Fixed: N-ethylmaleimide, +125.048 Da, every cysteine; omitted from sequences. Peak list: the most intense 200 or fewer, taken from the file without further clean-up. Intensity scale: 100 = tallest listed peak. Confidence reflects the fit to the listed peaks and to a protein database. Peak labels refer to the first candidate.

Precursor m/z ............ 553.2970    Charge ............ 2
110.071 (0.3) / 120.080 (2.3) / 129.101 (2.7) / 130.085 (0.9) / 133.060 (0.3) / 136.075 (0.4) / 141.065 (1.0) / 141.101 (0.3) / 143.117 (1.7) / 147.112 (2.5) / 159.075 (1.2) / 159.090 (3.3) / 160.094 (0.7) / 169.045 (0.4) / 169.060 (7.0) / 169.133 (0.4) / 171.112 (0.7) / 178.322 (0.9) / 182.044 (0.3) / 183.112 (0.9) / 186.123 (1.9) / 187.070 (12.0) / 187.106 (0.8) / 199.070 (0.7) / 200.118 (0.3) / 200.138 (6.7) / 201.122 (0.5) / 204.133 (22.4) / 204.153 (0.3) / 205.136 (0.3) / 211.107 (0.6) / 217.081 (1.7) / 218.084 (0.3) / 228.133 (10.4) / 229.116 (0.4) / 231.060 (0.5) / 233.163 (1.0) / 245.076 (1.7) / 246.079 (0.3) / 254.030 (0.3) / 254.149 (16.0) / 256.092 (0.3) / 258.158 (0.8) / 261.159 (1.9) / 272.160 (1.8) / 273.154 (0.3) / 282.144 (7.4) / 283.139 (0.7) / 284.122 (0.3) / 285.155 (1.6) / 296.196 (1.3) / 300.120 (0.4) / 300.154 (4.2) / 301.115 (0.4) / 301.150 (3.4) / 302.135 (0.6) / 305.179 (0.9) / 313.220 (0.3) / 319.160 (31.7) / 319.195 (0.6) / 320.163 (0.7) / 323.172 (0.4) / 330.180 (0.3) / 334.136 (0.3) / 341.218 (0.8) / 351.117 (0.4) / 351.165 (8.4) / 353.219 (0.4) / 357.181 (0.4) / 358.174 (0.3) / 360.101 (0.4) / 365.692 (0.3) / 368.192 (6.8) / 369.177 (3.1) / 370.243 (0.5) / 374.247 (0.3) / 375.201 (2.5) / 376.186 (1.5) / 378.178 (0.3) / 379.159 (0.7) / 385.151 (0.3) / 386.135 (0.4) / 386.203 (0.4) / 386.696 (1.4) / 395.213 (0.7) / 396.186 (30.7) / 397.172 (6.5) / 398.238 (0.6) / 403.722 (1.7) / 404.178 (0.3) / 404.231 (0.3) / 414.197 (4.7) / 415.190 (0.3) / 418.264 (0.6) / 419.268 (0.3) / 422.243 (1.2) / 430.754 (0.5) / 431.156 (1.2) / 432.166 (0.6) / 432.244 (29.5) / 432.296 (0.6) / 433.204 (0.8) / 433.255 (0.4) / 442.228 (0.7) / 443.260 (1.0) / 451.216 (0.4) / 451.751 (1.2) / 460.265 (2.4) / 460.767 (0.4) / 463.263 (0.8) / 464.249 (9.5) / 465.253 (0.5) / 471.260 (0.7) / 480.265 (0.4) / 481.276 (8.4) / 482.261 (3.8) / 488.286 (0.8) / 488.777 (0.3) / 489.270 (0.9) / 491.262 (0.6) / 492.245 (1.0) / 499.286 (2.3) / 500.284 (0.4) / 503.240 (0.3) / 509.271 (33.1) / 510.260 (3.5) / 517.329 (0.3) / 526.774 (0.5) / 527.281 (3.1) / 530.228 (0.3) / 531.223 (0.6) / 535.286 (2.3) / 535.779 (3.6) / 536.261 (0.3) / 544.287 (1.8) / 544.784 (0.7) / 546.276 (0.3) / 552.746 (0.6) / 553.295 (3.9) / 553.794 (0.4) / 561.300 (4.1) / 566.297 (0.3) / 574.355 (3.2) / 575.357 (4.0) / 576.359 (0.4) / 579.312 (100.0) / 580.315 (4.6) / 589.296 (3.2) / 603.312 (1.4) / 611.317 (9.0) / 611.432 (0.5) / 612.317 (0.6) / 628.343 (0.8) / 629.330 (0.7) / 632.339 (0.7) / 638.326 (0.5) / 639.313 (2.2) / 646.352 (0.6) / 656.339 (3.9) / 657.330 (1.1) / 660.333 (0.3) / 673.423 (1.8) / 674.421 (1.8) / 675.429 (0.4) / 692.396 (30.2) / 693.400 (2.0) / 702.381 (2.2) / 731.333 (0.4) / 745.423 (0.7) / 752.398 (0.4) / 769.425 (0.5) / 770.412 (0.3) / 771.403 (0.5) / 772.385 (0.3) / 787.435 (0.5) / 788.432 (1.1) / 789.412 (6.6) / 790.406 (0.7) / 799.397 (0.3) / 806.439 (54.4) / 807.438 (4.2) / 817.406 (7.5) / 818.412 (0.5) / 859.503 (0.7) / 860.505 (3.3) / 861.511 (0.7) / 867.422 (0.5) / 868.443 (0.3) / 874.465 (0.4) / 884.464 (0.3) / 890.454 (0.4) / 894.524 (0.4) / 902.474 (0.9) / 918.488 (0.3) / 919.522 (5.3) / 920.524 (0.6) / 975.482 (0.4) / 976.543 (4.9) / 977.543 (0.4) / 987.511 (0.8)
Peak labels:
- y1 +K, 147.112
- y2 +G, 204.133
- y3 +D, 319.160
- y4 +L, 432.244
- y5 +F, 579.312
- y6 +I, 692.396
- y7 +N, 806.439
- y7 2+, 403.722
- y8 +I, 919.522
- y8 2+, 460.265
- y9 +G, 976.543
- y9 2+, 488.777
- b2 +EG, 187.070
- b3 +I, 300.154
- b4 +N, 414.197
- b5 +I, 527.281
- b7 +FL, 787.435
- y1-H2O, 129.101
- y1-NH3, 130.085
- y2-H2O, 186.123
- y2-NH3, 187.106
- y3-H2O, 301.150
- y3-NH3, 302.135
- y5-H2O, 561.300
- y7-H2O, 788.432
- y7-NH3, 789.412
- y7-NH3 2+, 395.213
- y8-NH3 2+, 451.751
- y9-NH3 2+, 480.265
- b2-H2O, 169.060
- b3-H2O, 282.144
- b4-H2O, 396.186
- b4-NH3, 397.172
- b5-H2O, 509.271
- b6-H2O, 656.339
- b7-H2O, 769.425
- b7-NH3, 770.412
- a2, 159.075
- a3, 272.160
- a4, 386.203
- a5, 499.286
- p-H2O 2+, 544.287
- p 2+, 553.295
- int GI-CO, 143.117
- int GI, 171.112
- int IN-CO, 200.138
- int LD-CO, 201.122
- int IN, 228.133
- int LD, 229.116
- int IF-CO, 233.163
- int IF, 261.159
- int GIN, 285.155
- int INI, 341.218
- int NIF, 375.201
- int FLD, 376.186
- int GINI, 398.238
- int FLDG, 433.204
- int INIF, 488.286
- int IFLD, 489.270
- Imm-F, 120.080
- y2 iso1, 205.136
- y3 iso1, 320.163
- y8 2+ iso1, 460.767
- p-H2O 2+ iso1, 544.784
- p 2+ iso1, 553.794
- y5 iso1, 580.315
- y6 iso1, 693.400
- y7 iso1, 807.438
- y8 iso1, 920.524
- y9 iso1, 977.543
Top hit: EGINIFLDGK 99%
Modified residues: none
Calculated mass: 1104.5815 Da
Residues whose order the peaks leave open: none

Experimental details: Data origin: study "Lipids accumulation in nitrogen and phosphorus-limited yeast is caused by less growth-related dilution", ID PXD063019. Species in the dataset: Yarrowia lipolytica and Rhodotorula toruloides. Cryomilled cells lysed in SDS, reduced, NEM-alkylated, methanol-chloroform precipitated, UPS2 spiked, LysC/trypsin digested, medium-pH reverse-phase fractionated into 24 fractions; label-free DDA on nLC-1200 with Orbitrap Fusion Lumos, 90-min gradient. Sample details: strain: IFO0880; material: cells; method: label-free data-dependent acquisition, Orbitrap Fusion Lumos. The peptides result from digestion with trypsin. Fragmentation | HCD.